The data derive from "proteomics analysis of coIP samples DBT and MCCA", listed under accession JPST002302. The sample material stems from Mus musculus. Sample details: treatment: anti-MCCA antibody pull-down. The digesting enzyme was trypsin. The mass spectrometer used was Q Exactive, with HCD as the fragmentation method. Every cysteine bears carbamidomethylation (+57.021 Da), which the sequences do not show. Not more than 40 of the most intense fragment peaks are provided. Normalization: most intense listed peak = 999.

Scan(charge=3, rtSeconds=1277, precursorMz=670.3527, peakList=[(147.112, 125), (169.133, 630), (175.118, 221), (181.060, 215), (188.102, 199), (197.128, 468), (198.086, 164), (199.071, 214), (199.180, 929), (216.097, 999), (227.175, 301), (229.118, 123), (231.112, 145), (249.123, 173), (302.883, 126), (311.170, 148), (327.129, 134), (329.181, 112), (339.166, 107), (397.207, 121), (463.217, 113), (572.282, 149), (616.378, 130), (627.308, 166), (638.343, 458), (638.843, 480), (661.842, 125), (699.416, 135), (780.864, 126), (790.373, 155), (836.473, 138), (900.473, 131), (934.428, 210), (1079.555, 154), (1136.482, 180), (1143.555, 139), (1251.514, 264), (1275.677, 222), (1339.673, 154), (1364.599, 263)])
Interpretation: IISQLDPVNEHM[+15.9949]LNTIR [highly likely, 85%]
Modifications: oxidation on M12
Intensity explained: 32%
Backbone bonds with an ion: 6 of 16
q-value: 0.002
Protein match: ATP-dependent RNA helicase A (Dhx9, O70133)
Position in protein: 1121-1137
Observed mass: 2008.036 Da
Termini: one end was not made by the enzyme
Order not fixed by the main ion series: S3-D6, P7-V8, N9-E10, H11-M12, L13-I16
Peaks accounted for: [(175.12, "y1"), (199.18, "a2"), (227.18, "b2"), (311.17, "internal PVN"), (329.18, "internal ISQ"), (572.28, "y9++"), (616.38, "y5"), (699.42, "y6-CH4SO"), (836.47, "y7-CH4SO"), (900.47, "y7"), (1079.56, "y9-CH4SO"), (1143.56, "y9"), (1275.68, "y11-CH4SO"), (1339.67, "y11")]